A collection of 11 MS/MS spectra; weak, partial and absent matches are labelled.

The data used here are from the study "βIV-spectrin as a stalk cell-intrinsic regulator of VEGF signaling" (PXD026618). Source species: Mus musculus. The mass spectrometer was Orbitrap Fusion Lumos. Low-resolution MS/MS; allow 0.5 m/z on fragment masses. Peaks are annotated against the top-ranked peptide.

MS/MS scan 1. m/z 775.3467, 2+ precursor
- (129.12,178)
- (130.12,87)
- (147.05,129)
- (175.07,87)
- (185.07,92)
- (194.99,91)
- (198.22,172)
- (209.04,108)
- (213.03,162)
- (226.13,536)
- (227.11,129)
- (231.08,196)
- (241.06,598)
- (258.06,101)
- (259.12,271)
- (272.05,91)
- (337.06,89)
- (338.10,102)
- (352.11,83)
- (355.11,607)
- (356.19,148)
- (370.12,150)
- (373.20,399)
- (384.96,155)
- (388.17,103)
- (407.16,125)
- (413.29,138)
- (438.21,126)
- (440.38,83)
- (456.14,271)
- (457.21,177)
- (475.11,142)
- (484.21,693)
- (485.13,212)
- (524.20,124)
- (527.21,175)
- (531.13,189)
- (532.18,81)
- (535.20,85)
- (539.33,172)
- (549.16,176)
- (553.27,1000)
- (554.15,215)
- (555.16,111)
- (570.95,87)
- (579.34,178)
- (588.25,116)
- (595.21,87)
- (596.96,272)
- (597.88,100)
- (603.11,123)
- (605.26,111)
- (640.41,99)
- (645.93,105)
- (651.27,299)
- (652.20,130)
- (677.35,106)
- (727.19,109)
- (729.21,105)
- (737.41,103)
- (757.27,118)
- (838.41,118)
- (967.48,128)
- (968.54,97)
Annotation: nothing assigned
Hits: not identified

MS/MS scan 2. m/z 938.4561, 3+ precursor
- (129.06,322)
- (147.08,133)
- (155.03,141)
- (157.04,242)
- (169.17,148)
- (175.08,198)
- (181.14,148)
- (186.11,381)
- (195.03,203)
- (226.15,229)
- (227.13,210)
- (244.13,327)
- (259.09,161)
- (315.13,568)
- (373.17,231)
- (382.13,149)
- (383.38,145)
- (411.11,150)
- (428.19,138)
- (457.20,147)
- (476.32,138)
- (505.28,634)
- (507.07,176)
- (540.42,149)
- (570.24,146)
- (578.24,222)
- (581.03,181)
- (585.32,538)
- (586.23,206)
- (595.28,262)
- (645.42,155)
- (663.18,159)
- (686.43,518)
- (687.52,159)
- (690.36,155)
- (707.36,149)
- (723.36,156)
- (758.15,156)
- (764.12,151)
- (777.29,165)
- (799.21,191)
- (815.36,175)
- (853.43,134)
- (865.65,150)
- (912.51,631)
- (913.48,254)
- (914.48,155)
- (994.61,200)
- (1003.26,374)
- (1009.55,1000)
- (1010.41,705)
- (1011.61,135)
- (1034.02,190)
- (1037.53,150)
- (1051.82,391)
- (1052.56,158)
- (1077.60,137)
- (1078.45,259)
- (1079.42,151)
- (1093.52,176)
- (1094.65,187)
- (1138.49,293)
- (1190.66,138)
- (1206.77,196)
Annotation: nothing assigned
Hits: none found

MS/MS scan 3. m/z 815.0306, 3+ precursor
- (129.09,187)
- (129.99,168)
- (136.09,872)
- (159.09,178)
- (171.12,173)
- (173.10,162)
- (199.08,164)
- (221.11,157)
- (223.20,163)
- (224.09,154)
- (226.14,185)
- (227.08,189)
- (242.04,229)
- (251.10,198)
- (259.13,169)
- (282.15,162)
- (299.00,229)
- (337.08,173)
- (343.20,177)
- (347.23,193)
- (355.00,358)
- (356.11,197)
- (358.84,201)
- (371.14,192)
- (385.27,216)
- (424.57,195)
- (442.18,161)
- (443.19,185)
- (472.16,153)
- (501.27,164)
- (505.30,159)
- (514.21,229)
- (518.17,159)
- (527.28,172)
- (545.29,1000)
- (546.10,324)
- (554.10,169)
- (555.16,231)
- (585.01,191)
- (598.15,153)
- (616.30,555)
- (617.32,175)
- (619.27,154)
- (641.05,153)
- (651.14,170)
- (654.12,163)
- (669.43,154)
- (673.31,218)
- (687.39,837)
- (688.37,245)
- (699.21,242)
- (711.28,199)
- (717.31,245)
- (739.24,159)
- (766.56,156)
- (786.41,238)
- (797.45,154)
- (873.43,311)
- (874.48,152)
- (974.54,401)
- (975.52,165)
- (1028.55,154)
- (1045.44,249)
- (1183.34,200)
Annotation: 347.23 (y(3)) | 545.29 (y(5)) | 616.30 (y(6)) | 687.39 (y(7)) | 786.41 (y(8)) | 873.43 (y(9)) | 974.54 (y(10)) | 1045.44 (y(11)) | 766.56 (y(15)^2+) | 173.10 (b(2)) | 518.17 (b(5)) | 129.09 (y(1)-H2O) | 527.28 (y(5)-H2O) | 242.04 (b(3)-H2O) | 371.14 (b(4)-H2O) | 546.10 (y(5) isotope) | 617.32 (y(6) isotope) | 688.37 (y(7) isotope) | 874.48 (y(9) isotope) | 975.52 (y(10) isotope)
Hits:
* GDSEEVS[Phospho]GAEEEVATSVAAPTTVK: 0.90
* GDS[Phospho]EEVSGAEEEVATSVAAPTTVK: 0.10
Too few site-determining ions to place the modification firmly.

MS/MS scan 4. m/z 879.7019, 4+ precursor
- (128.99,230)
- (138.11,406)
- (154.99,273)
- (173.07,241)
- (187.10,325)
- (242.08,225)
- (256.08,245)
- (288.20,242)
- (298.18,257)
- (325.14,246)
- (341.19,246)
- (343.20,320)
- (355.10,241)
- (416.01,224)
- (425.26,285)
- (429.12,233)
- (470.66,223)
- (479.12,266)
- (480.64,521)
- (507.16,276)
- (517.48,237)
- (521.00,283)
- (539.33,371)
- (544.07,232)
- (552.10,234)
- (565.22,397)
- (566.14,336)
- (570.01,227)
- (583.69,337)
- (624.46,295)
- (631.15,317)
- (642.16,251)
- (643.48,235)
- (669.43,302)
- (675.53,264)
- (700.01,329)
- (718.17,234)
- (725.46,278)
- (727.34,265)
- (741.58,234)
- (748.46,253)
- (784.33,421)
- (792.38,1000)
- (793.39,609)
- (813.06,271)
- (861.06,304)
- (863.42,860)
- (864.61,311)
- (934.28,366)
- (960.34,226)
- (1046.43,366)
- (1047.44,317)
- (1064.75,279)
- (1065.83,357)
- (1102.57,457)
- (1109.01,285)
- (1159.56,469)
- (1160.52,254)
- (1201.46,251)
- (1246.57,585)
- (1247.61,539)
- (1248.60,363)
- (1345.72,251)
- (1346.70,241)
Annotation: nothing assigned
Hits: no reliable match

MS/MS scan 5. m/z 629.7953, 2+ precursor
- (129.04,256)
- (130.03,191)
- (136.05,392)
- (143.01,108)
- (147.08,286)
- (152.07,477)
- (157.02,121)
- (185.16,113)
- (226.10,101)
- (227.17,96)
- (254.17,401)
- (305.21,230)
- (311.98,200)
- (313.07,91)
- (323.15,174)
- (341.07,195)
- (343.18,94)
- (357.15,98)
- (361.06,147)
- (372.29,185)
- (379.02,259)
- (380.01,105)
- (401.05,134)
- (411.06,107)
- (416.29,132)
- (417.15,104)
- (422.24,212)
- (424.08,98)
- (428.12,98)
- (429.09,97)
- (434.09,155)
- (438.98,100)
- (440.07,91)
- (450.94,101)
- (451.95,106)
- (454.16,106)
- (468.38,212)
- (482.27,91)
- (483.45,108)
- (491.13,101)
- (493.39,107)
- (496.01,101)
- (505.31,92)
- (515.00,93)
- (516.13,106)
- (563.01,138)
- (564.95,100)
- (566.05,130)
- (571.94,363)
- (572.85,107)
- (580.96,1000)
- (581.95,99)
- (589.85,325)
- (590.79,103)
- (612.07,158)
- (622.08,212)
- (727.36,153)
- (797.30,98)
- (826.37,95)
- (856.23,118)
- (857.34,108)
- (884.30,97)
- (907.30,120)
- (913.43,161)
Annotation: 147.08 (y(1)) | 305.21 (y(3)) | 434.09 (y(4)) | 505.31 (y(5)) | 254.17 (b(2)) | 341.07 (b(3)) | 907.30 (y(9)-H3PO4) | 323.15 (b(3)-H2O) | 422.24 (b(4)-H2O) | 727.36 (b(7)-H3PO4) | 913.43 (b(9)-H3PO4) | 226.10 (a(2)) | 129.04 (a(1) or y(1)-H2O) | 580.96 (parent-H3PO4^2+)
Hits:
* RPSVS[Phospho]FAEGTK: 0.95
* RPS[Phospho]VSFAEGTK: 0.05
Too few site-determining ions to place the modification firmly.

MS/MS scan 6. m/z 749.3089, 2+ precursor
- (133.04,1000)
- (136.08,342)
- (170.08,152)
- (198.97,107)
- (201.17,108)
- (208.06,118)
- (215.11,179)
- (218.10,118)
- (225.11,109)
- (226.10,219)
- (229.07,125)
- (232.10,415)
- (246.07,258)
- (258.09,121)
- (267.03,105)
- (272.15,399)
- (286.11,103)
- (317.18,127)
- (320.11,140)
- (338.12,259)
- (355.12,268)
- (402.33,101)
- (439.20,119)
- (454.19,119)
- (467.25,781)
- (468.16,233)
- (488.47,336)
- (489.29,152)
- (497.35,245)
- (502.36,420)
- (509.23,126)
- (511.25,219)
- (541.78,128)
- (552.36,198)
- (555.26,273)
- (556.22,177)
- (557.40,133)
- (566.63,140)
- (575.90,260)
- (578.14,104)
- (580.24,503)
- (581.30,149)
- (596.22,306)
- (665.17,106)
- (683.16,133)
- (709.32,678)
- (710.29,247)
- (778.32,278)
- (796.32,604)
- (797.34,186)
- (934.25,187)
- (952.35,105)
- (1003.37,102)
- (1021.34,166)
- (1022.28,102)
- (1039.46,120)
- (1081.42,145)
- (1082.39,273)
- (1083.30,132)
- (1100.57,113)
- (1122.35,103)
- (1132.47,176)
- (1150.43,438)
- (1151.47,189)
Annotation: 133.04 (y(1)) | 232.10 (y(2)) | 201.17 (b(2)) | 338.12 (b(3)) | 467.25 (b(4)) | 580.24 (b(5)) | 709.32 (b(6)) | 796.32 (b(7)) | 215.11 (y(2)-NH3) | 320.11 (b(3)-H2O) | 778.32 (b(7)-H2O) | 952.35 (b(9)-H3PO4) | 1039.46 (b(10)-H3PO4) | 439.20 (a(4)) | 552.36 (a(5)) | 468.16 (b(4) isotope) | 581.30 (b(5) isotope) | 710.29 (b(6) isotope) | 797.34 (b(7) isotope)
Hits:
* ISHELESS[Phospho]SSEVN: 0.55
* ISHELESSS[Phospho]SEVN: 0.35
* ISHELES[Phospho]SSSEVN: 0.05
Too few site-determining ions to place the modification firmly.

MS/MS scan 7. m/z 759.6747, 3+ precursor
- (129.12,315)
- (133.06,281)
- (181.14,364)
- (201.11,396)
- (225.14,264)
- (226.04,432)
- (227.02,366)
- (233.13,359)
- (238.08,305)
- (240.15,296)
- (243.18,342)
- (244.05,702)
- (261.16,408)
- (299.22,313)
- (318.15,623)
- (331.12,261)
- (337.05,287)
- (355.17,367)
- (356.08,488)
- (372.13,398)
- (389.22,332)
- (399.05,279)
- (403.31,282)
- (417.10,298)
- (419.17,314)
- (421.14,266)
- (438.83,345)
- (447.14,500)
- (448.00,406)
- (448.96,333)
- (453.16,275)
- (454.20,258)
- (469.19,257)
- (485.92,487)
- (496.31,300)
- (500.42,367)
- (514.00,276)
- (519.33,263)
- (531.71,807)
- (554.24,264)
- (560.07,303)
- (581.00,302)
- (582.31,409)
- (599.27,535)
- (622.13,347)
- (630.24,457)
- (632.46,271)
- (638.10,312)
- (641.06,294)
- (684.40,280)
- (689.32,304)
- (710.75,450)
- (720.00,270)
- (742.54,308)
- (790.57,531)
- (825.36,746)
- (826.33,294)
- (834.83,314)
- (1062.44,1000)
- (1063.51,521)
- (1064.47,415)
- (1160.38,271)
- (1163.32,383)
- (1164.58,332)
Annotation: nothing assigned
Hits: unassigned

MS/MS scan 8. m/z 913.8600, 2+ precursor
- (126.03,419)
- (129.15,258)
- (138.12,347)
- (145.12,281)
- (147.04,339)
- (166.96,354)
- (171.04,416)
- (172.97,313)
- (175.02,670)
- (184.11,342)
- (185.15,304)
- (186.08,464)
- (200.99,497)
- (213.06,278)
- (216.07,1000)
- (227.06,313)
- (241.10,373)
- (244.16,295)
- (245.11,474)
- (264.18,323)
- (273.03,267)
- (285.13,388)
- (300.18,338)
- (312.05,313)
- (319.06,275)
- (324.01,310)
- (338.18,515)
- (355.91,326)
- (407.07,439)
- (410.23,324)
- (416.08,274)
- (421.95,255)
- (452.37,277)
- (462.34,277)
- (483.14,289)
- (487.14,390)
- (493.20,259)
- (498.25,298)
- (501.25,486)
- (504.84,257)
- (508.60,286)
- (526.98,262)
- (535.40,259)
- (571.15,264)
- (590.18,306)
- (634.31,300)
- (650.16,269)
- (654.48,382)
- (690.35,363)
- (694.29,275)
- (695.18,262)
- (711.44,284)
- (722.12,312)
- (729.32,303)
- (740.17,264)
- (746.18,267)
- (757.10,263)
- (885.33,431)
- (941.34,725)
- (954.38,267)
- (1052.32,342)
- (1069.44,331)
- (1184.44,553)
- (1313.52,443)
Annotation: 175.02 (y(1)) | 338.18 (y(2)) | 501.25 (y(3)) | 729.32 (y(5)) | 885.33 (y(7)) | 1052.32 (y(8)) | 145.12 (b(2)) | 216.07 (b(3)) | 416.08 (b(5)) | 483.14 (y(3)-H2O) | 711.44 (y(5)-H2O) | 954.38 (y(8)-H3PO4) | 1069.44 (y(9)-H3PO4) | 535.40 (y(9)-H3PO4^2+) | 1184.44 (y(10)-H3PO4) | 1313.52 (y(11)-H3PO4) | 526.98 (y(8)^2+ or b(6)-H2O) | 757.10 (b(8)-H2O or y(13)-H3PO4^2+)
Hits:
* SGAAEEDDS[Phospho]GVEVYYR: 0.99

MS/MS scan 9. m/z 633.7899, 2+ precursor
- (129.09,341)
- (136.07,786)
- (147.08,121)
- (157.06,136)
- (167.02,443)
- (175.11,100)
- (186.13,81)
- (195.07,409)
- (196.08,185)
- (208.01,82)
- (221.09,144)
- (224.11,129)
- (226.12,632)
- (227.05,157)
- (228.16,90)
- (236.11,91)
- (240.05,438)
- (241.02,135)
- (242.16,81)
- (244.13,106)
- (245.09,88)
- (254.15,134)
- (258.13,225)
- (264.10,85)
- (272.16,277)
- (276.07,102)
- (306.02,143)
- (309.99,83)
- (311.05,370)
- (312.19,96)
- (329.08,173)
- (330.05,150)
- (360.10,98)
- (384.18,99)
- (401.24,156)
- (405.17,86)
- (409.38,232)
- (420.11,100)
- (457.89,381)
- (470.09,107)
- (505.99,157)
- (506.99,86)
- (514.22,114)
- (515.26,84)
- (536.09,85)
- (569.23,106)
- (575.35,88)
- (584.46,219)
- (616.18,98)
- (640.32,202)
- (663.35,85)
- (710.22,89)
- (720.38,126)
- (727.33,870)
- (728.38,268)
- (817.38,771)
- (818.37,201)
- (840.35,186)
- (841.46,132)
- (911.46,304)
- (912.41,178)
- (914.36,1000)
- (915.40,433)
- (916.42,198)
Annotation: 175.11 (y(1)) | 272.16 (y(2)) | 401.24 (y(3)) | 258.13 (b(2)) | 329.08 (b(3)) | 157.06 (y(1)-H2O) | 254.15 (y(2)-H2O) | 384.18 (y(3)-NH3) | 640.32 (y(6)-H2O) | 727.33 (y(7)-H3PO4) | 840.35 (y(8)-H3PO4) | 911.46 (y(9)-H3PO4) | 240.05 (b(2)-H2O) | 311.05 (b(3)-H2O) | 569.23 (y(10)^2+ or y(5)-H2O) | 728.38 (y(7)-H3PO4 isotope) | 912.41 (y(9)-H3PO4 isotope)
Hits:
* EQAIS[Phospho]AVSEPR: 0.55
* EQAISAVS[Phospho]EPR: 0.45
Too few site-determining ions to place the modification firmly.

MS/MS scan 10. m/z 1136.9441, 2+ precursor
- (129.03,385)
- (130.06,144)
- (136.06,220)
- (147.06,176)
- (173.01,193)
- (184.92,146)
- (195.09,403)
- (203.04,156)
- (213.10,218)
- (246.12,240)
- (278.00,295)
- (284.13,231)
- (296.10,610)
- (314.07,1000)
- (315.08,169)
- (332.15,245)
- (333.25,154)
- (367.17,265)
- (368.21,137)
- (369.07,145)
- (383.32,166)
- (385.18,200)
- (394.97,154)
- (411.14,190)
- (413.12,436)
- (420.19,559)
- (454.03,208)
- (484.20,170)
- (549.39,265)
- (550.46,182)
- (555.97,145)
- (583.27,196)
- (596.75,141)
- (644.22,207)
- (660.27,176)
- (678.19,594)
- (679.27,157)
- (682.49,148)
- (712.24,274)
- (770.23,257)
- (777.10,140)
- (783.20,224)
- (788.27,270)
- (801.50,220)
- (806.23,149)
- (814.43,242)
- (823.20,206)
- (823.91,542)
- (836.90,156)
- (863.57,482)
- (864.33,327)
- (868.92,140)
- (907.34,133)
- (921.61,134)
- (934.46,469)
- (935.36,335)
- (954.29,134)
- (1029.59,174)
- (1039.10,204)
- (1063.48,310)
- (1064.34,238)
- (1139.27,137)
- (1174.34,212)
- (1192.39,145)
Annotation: nothing assigned
Hits: not identified

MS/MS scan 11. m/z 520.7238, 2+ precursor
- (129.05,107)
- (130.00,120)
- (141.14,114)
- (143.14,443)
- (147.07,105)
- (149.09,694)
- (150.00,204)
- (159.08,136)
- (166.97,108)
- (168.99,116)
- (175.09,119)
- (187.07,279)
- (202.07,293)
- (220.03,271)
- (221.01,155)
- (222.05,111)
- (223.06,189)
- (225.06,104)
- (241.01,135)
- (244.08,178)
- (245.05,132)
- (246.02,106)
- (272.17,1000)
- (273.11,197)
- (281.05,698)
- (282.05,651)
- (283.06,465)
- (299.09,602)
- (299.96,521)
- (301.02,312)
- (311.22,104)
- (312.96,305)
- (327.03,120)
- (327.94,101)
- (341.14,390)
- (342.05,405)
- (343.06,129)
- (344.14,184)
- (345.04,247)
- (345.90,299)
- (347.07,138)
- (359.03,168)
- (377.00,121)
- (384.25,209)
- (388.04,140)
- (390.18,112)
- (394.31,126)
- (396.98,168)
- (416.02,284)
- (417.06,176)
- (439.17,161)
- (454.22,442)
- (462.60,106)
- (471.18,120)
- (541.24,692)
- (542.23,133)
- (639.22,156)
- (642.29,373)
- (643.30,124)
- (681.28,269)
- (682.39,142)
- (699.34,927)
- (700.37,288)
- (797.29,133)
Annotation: 175.09 (y(1)) | 272.17 (y(2)) | 439.17 (y(3)) | 639.22 (y(5)) | 797.29 (y(7)) | 244.08 (b(3)) | 341.14 (y(3)-H3PO4) | 454.22 (y(4)-H3PO4) | 541.24 (y(5)-H3PO4) | 642.29 (y(6)-H3PO4) | 699.34 (y(7)-H3PO4) | 384.25 (b(5)-H2O) | 471.18 (b(6)-H2O) | 542.23 (y(5)-H3PO4 isotope) | 643.30 (y(6)-H3PO4 isotope) | 700.37 (y(7)-H3PO4 isotope)
Hits:
* GGEGTSLS[Phospho]PR: 0.98